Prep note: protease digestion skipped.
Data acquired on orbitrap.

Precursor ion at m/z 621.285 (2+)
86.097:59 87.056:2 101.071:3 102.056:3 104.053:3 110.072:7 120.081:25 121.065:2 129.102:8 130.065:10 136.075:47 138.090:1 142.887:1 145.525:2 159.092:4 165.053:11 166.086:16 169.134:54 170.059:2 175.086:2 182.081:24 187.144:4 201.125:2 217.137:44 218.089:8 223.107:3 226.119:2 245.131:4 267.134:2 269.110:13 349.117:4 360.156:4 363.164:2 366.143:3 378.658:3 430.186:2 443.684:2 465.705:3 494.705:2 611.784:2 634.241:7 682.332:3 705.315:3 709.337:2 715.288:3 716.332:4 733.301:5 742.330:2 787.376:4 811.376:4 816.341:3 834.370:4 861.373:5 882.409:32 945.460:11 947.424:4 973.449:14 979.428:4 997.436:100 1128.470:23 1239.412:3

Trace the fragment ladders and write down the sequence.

The neutral mass of the precursor (m/z 621.285, 2+) is 1240.555 Da.

y series, reading in from the C-terminus, initial value water plus a proton (19.018):
y1 182.081: +163.063 = Y
y2 269.110: +87.029 = S
y? 682.332: +413.222 = a stretch that the mass alone does not identify
y? 811.376: +129.044 = E
y? 882.409: +71.033 = A
y? 997.436: +115.027 = D
y? 1128.470: +131.034 = M
What is left from the last y ion to MH+: 113.09 = L/I

The b ions, taken from the N-terminus, build up from a proton (1.007):
b2 245.131: +244.124 = a gap that fits F + P, or L/I + M (order open)
b3 360.156: +115.025 = D
b? 716.332: +356.176 = a stretch that the mass alone does not identify
b? 787.376: +71.044 = A
b? 973.449: +186.073 = W
Subtract the last b ion from the whole peptide (MH+, less water): 250.10 = a gap that fits S + Y (order open)

Across the two ladders, b 716.332 to the complement of y 682.332: 156.09 = R

For the matched peptide, LMDAERAWSY, the calculated mass is 1240.555 Da. Note that the steps do not separate L from I.

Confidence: near certain
Peak labels:
immonium L/I 86.097
immonium E 102.056
immonium M 104.053
immonium Y 136.075
immonium W 159.092
y1 182.081
a2 217.137
b2 245.131
y2 269.110
b3 360.156
y5 682.332
b6 716.332
b7 787.376
y6 811.376
y7 882.409
a8 945.460
b8 973.449
y8-H2O 979.428
y8 997.436
y9 1128.470